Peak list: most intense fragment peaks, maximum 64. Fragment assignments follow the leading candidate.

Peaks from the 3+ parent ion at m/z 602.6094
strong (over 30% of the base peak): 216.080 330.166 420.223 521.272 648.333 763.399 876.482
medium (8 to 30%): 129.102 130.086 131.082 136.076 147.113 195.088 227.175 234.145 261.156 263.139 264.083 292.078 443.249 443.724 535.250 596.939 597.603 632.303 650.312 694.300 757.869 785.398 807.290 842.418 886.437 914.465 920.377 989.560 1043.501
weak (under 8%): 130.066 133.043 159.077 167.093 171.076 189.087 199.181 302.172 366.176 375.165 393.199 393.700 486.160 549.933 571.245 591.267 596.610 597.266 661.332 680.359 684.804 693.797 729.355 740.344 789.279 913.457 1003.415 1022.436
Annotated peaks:
y1 +K: 147.113
y2 +S: 234.145
y3 +W: 420.223
y4 +D: 535.250
y5 +L: 648.333
y6 +H: 785.398
y6 2+: 393.199
y7 +T: 886.437
y7 2+: 443.724
y12 2+: 729.355
y13 2+ +G: 757.869
b2 +C[Carbamidomethyl]M: 292.078
b4 +GH: 486.160
b7 +SSF: 807.290
b8 +I: 920.377
b12 2+: 693.797
y1-H2O: 129.102
y1-NH3: 130.086
b7-H2O: 789.279
b9-H2O: 1003.415
a1: 133.043
a2: 264.083
precursor-H2O 3+: 596.610
precursor-NH3 3+: 596.939
internal-HLD: 366.176
y6 2+ 13C: 393.700
ID: C[Carbamidomethyl]MGHSSFITHLDWSK
Probability correct: 99%
Modified residues: carbamidomethylation on C1 | Formula: C79H116N22O23S2 | Calculated mass: 1804.8025 Da | Mass error: +2.1 ppm | Bonds covered: 11 of 14 | Protein's organism: Homo sapiens | Precursor neutral mass: 1804.806 Da

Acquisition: The sample was obtained from Homo sapiens. Digestion was done with trypsin. Method used for fragmentation: HCD.